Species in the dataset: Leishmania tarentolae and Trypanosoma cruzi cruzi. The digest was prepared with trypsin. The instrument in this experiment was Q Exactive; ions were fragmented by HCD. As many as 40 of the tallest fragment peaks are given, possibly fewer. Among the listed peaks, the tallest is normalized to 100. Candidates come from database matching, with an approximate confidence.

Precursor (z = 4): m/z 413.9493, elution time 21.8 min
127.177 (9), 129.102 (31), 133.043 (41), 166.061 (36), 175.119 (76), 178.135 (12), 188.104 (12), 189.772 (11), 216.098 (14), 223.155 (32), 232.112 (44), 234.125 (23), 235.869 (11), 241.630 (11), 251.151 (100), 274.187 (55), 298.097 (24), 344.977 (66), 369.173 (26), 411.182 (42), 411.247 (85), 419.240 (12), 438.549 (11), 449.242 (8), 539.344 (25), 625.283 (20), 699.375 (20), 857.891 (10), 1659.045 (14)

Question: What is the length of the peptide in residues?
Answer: 13 residues.

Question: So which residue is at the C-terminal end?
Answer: Arginine, written R.

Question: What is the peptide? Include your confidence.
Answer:
#1 LHC(cam)VDNTNC(cam)KHVR (99%)

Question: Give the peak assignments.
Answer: b2 (251.151); y3 (411.247); y1 (175.119); y2 (274.187); b3 (411.182); imm C(cam) (133.043); a2 (223.155); y4 (539.344); internal-HC(cam) (298.097); y5 (699.375); b5 (625.283); internal-NT (216.098); internal-NT-CO (188.104)

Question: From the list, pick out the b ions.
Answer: b2, b3 and b5.

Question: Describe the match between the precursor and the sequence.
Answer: By calculation the m/z is 413.9491, which means an error of +0.6 ppm.

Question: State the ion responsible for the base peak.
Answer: It is b2 at m/z 251.151: the first 2 residues (LH), charge 1+.

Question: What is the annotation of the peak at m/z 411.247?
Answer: Peak m/z 411.247 -> y3: the last 3 residues (HVR), charge 1+.